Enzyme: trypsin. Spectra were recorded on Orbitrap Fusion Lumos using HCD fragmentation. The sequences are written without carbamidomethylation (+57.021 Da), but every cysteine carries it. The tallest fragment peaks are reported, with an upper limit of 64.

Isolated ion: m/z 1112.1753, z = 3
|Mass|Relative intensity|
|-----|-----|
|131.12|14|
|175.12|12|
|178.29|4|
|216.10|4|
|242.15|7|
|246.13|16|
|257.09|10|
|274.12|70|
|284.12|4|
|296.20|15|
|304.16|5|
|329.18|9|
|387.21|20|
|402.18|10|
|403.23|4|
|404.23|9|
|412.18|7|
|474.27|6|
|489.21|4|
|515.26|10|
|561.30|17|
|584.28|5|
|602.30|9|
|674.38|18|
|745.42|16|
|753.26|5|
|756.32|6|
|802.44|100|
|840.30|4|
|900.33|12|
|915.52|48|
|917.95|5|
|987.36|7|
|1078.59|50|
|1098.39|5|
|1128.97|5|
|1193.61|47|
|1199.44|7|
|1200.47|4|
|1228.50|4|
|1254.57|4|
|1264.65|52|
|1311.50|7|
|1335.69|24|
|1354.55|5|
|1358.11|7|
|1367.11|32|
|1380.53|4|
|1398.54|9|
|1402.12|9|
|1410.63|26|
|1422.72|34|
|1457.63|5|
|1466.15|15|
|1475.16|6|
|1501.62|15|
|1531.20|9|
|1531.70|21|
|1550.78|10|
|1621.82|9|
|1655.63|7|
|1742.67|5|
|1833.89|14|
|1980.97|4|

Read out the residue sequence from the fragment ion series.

The precursor at m/z 1112.1753 with charge 3+ has a neutral mass of 3333.504 Da.

For the y series, read from the C-terminus and start from water plus a proton (19.018):
y1 175.12: +156.10 = R
y2 304.16: +129.04 = E
y3 403.23: +99.07 = V
y4 474.27: +71.04 = A
y5 561.30: +87.03 = S
y6 674.38: +113.08 = L/I
y7 745.42: +71.04 = A
y8 802.44: +57.02 = G
y9 915.52: +113.08 = L/I
y10 1078.59: +163.07 = Y
y11 1193.61: +115.02 = D
y12 1264.65: +71.04 = A
y13 1335.69: +71.04 = A
y14 1422.72: +87.03 = S
y15 1550.78: +128.06 = Q
y16 1621.82: +71.04 = A
y18 1833.89: +212.07 = perhaps D + P (order unknown)
y19 1980.97: +147.08 = F
MH+ - last y ion: 1353.54 = residues left unassigned

We read the b series from the N-terminus, starting from a proton (1.007):
b2 274.12: +273.11 = perhaps C(+57.02) + L/I, or S + W (order unknown)
b3 387.21: +113.09 = L/I
b4 515.26: +128.05 = Q
b5 602.30: +87.04 = S
b ion 1354.55: +752.25 = residues left unassigned
b ion 1501.62: +147.07 = F

Sequence with mass gaps: {273.11}LQS{752.25}F{212.07}AQSAADYLGALSAVER. Leu and Ile weigh the same, so both are written L.

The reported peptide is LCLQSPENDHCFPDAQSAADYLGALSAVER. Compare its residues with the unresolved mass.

273.11: LC[+57.0215], 273.115 by calculation
752.25: PENDHC[+57.0215], 752.255 by calculation
212.07: PD, 212.080 by calculation
Peptide mass: 3333.503 Da (calculated).

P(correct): 99%
Annotation: [(175.12, "y1"), (216.10, "int. QS"), (242.15, "int. LQ"), (246.13, "a2"), (274.12, "b2"), (284.12, "int. PDA"), (304.16, "y2"), (329.18, "y6-NH3^2"), (387.21, "b3"), (402.18, "int. CLQ"), (403.23, "y3"), (412.18, "int. PDAQ"), (474.27, "y4"), (489.21, "int. CLQS"), (515.26, "b4"), (561.30, "y5"), (584.28, "b5-H2O"), (602.30, "b5"), (674.38, "y6"), (745.42, "y7"), (753.26, "int. PENDHC"), (802.44, "y8"), (915.52, "y9"), (1078.59, "y10"), (1128.97, "b20^2"), (1193.61, "y11"), (1264.65, "y12"), (1335.69, "y13"), (1354.55, "b11"), (1358.11, "y25-H2O^2"), (1367.11, "y25^2"), (1402.12, "y26-NH3^2"), (1410.63, "y26^2"), (1422.72, "y14"), (1457.63, "b27-H2O^2"), (1466.15, "y27-NH3^2"), (1501.62, "b12"), (1531.20, "y28^2"), (1531.70, "y28^2 M+1"), (1550.78, "y15"), (1621.82, "y16"), (1833.89, "y18"), (1980.97, "y19")]